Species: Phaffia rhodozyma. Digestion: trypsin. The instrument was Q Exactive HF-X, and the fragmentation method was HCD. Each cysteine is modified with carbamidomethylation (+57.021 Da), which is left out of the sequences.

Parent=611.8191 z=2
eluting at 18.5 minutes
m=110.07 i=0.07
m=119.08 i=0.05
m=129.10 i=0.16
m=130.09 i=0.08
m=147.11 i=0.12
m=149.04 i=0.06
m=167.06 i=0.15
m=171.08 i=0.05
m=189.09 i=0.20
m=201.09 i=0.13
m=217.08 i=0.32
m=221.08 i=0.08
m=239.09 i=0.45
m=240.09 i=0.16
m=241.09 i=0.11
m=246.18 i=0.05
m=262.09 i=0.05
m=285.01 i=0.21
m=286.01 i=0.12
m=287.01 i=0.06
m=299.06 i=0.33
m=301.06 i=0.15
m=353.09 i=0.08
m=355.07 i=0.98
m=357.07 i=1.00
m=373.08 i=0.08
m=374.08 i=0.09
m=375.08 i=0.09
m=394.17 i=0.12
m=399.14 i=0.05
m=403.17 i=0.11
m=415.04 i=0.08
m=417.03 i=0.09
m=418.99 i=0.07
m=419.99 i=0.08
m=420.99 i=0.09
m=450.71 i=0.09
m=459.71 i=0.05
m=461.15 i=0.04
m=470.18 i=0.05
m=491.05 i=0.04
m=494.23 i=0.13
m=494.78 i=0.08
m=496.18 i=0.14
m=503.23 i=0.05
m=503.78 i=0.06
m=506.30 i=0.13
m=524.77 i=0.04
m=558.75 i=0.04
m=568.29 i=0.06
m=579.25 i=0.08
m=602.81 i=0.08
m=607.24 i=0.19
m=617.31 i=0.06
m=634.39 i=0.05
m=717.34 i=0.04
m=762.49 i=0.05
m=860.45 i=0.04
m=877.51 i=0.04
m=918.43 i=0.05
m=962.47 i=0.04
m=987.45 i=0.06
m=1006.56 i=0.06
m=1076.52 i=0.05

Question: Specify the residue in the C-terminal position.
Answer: Lysine (K)

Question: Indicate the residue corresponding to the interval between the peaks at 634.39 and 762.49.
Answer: The spacing comes out at 128.10. That corresponds to lysine (K), residue mass 128.09.

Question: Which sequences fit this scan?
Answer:
- SEEDKKPYVK (99%)

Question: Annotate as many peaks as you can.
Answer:
129.10 → y1-H2O
130.09 → y1-NH3
147.11 → y1
189.09 → a2
217.08 → b2
246.18 → y2
461.15 → b4
494.78 → y8-H2O²⁺
503.78 → y8²⁺
506.30 → y4
602.81 → prec-H2O²⁺
634.39 → y5
717.34 → b6
762.49 → y6
877.51 → y7
1006.56 → y8
1076.52 → b9

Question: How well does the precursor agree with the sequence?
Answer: The error is -0.4 ppm, given a calculated m/z of 611.8193.

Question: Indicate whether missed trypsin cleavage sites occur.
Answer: 1 missed, following K5.